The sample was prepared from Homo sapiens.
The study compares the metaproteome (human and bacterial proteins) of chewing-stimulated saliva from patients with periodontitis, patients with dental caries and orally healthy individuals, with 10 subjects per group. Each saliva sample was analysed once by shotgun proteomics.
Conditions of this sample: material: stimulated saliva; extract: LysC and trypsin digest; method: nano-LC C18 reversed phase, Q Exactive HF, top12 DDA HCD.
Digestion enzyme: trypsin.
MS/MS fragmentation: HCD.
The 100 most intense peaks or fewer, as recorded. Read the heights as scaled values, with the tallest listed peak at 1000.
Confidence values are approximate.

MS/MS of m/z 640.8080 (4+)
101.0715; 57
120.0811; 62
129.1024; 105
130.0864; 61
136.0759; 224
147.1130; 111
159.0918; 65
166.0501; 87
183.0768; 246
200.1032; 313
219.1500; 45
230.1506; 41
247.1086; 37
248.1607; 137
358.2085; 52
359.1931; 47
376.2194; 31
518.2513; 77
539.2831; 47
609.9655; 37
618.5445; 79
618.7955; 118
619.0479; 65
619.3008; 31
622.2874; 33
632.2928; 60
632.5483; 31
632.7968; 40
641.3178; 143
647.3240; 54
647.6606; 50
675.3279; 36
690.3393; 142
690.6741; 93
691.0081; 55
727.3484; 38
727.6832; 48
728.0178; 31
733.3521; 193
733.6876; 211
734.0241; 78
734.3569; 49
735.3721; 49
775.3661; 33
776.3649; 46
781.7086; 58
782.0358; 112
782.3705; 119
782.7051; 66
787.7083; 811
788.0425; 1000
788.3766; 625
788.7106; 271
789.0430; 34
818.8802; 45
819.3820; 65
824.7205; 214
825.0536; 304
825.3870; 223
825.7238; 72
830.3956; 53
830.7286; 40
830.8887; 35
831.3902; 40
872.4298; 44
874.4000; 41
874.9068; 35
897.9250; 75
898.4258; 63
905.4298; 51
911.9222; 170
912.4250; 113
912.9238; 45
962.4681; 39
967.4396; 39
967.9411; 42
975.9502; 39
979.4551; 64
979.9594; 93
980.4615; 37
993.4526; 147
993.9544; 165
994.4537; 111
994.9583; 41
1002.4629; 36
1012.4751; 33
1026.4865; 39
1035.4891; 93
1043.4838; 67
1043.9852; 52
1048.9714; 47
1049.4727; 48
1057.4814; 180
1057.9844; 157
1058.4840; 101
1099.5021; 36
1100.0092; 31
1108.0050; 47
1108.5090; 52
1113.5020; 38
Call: AQYEEIANRSRTEAESWYQTK (firm, 99%)
Modifications: none
Molecular formula: C110H166N32O39
Calculated mass: 2559.1990 Da
Explained intensity: 52%
From protein: Keratin, type II cytoskeletal 5 (KRT5, P13647)
Position in protein: 344-364
Species: Homo sapiens
Measured neutral mass: 2559.203 Da
Residues the ladder does not order: I6-E13, A14-W17
Interpreted peaks: [(147.1130, "y1"), (248.1607, "y2"), (376.2194, "y3"), (539.2831, "y4"), (1012.4751, "y8"), (647.3240, "y16^3"), (690.3393, "y17^3"), (733.3521, "y18^3"), (787.7083, "y19^3"), (830.3956, "y20^3"), (200.1032, "b2"), (129.1024, "y1-H2O"), (130.0864, "y1-NH3"), (230.1506, "y2-H2O"), (358.2085, "y3-H2O"), (359.1931, "y3-NH3"), (905.4298, "y15-NH3^2"), (1026.4865, "y17-NH3^2"), (183.0768, "b2-NH3"), (1002.4629, "b17-H2O^2"), (101.0715, "immonium Q"), (136.0759, "immonium Y"), (159.0918, "immonium W"), (647.6606, "y16^3+i"), (690.6741, "y17^3+i"), (691.0081, "y17^3+2i"), (733.6876, "y18^3+i"), (734.0241, "y18^3+2i"), (734.3569, "y18^3+3i"), (788.0425, "y19^3+i"), (788.3766, "y19^3+2i"), (788.7106, "y19^3+3i"), (830.7286, "y20^3+i")]
Probable second peptide in the scan: FVYHLSDLC[+57.0215]K (2+, m/z 641.32): y5 622.2874, y6 735.3721, y7 872.4298, y8 1035.4891